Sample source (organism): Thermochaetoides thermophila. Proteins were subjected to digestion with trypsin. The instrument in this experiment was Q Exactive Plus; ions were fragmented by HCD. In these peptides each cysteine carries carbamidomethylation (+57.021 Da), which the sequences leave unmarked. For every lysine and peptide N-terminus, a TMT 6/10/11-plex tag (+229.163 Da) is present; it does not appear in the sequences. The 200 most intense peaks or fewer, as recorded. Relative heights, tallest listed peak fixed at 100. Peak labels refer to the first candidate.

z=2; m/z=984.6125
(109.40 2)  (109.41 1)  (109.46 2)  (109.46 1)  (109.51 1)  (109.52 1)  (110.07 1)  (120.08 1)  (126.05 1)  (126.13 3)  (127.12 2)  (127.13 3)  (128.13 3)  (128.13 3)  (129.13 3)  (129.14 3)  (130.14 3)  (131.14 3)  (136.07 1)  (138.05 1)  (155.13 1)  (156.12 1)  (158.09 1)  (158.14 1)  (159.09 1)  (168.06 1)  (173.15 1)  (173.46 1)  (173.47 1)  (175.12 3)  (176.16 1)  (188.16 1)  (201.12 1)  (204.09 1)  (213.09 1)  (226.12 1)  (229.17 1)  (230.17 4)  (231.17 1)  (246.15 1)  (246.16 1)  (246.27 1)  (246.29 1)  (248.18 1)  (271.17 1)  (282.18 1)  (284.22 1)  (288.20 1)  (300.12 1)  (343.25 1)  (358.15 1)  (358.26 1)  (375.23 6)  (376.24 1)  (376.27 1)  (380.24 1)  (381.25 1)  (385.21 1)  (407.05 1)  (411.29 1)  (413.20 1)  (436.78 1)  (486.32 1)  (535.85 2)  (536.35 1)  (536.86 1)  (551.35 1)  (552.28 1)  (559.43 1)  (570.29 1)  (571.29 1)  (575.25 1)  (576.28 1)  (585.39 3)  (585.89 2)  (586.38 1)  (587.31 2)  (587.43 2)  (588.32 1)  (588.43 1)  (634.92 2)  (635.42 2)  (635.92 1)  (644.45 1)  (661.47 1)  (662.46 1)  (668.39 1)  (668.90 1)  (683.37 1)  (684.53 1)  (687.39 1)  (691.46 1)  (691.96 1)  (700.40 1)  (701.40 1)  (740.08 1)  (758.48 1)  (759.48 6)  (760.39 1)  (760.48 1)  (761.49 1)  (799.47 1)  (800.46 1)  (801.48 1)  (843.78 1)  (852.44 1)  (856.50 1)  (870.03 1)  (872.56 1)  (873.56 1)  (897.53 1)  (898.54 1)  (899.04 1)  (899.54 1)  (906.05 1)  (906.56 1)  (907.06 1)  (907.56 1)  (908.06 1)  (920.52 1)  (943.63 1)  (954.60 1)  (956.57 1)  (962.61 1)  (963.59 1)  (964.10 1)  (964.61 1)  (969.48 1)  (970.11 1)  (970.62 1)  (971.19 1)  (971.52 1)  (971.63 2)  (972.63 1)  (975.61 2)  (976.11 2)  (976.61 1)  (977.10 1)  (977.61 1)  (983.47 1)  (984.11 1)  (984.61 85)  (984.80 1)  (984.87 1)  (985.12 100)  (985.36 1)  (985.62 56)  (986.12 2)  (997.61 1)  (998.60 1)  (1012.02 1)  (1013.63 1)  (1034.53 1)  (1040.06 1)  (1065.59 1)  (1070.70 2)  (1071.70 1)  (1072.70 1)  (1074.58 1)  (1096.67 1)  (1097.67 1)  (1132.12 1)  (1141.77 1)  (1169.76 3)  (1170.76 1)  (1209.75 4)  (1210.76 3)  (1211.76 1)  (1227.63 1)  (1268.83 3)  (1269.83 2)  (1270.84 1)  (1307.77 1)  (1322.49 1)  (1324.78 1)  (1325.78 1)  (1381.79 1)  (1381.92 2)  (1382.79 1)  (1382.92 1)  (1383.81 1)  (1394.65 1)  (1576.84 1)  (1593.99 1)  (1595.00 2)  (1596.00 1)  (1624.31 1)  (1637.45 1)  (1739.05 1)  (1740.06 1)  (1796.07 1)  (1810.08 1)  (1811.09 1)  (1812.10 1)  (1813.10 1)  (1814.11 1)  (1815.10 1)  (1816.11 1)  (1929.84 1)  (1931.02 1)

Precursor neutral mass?
Neutral mass: 1967.210 Da; formula: (m/z − 1.00728) × 2.

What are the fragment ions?
y1 +R at 175.12 | y2 +I at 288.20 | y3 +S at 375.23 | y5 +PD at 587.31 | y6 +L at 700.40 | y7 +V at 799.47 | y8 +V at 898.54 | y9 +V at 997.61 | y10 +V at 1096.67 | y11 +I at 1209.75 | y12 +D at 1324.78 | b1 +K at 587.43 | b2 +G at 644.45 | b3 +D at 759.48 | b4 +I at 872.56 | b5 +V at 971.63 | b6 +V at 1070.70 | b7 +V at 1169.76 | b7²⁺ at 585.39 | b8 +V at 1268.83 | b8²⁺ at 634.92 | b9 +L at 1381.92 | b9²⁺ at 691.46 | b11 +PD at 1593.99 | y1-NH3 at 158.09 | y2-NH3 at 271.17 | y5-NH3 at 570.29 | y6-NH3 at 683.37 | b5-NH3 at 954.60 | a1 at 559.43 | a5 at 943.63 | a7 at 1141.77 | precursor-H2O²⁺ at 975.61 | precursor-NH3²⁺ at 976.11 | precursor²⁺ at 984.61 | int(SI) at 201.12 | int(PD) at 213.09 | int(PDS) at 300.12 | int(GDIV) at 385.21 | int(LPDS) at 413.20 | intact tag at 230.17 | reporter ion at 126.13 | reporter ion at 127.12 | reporter ion at 127.13 | reporter ion at 128.13 | reporter ion at 128.13 | reporter ion at 129.13 | reporter ion at 129.14 | reporter ion at 130.14 | reporter ion at 131.14 | intact tag+i at 231.17 | y3+i at 376.24 | y5-NH3+i at 571.29 | b7²⁺+i at 585.89 | b7²⁺+2i at 586.38 | y5+i at 588.32 | b1+i at 588.43 | b8²⁺+i at 635.42 | b8²⁺+2i at 635.92 | b9²⁺+i at 691.96 | y6+i at 701.40 | b3+i at 760.48 | b3+2i at 761.49 | y7+i at 800.46 | b4+i at 873.56 | y8+i at 899.54 | b5+i at 972.63 | precursor-NH3²⁺+i at 976.61 | precursor-NH3²⁺+2i at 977.10 | precursor-NH3²⁺+3i at 977.61 | precursor²⁺+i at 985.12 | precursor²⁺+2i at 985.62 | precursor²⁺+3i at 986.12 | y9+i at 998.60 | b6+i at 1071.70 | b6+2i at 1072.70 | y10+i at 1097.67 | b7+i at 1170.76 | y11+i at 1210.76 | y11+2i at 1211.76 | b8+i at 1269.83 | y12+i at 1325.78 | b9+i at 1382.92 | b11+i at 1595.00 | b11+2i at 1596.00

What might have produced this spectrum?
KGDIVVVVLPDSIR, 0.99

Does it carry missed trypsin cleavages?
n = 1; after K1.

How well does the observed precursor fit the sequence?
Computed m/z 984.6165, giving -4.1 ppm error.

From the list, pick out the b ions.
b1, b2, b3, b4, b5, b6, b7, b8, b9 and b11.